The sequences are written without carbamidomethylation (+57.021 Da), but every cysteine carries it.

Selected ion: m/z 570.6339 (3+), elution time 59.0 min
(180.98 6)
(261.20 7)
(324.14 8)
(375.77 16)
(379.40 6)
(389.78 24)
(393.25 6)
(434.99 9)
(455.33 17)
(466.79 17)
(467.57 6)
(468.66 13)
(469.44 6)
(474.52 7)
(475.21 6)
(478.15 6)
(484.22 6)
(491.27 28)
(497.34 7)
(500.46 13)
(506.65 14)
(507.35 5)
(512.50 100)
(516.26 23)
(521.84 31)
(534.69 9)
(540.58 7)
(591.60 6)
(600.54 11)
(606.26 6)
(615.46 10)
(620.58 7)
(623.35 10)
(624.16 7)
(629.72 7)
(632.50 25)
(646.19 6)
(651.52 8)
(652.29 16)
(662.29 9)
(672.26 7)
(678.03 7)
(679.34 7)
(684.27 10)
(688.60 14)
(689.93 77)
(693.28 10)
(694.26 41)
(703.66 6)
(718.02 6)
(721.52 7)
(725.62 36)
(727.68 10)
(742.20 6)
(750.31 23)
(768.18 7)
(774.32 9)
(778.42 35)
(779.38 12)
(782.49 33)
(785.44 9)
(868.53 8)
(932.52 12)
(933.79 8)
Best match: YCKRAVPM[Oxidation]KIWIE
Certainty: 99%
Modifications: oxidation on M8; Monoisotopic mass: 1708.8793 Da; Error: +0.3 ppm; Explained intensity: 32%; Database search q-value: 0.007; Protein's organism: Schizosaccharomyces pombe; Precursor neutral mass: 1708.880 Da
Interpreted peaks: 694.26 -> y11++ | 725.62 -> b11++ | 778.42 -> b6 | 521.84 -> b12+++ | 632.50 -> b10++ | 389.78 -> b6++ | 466.79 -> y7++ | 688.60 -> y5 | 932.52 -> y7 | 779.38 -> b6 isotope | 623.35 -> b10-H2O++ | 774.32 -> y12++ | 662.29 -> b5-NH3 | 324.14 -> b2 | 261.20 -> y2 | 679.34 -> b5

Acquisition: The sample was prepared from Schizosaccharomyces pombe OY26. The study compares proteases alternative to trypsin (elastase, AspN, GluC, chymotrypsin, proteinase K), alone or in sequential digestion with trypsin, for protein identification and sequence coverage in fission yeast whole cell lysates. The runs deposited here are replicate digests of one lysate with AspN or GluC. Digestion of the proteins employed Glu-C. Instrument and fragmentation method: LTQ Orbitrap Elite, CID. Fragment m/z values are accurate only to about 0.5.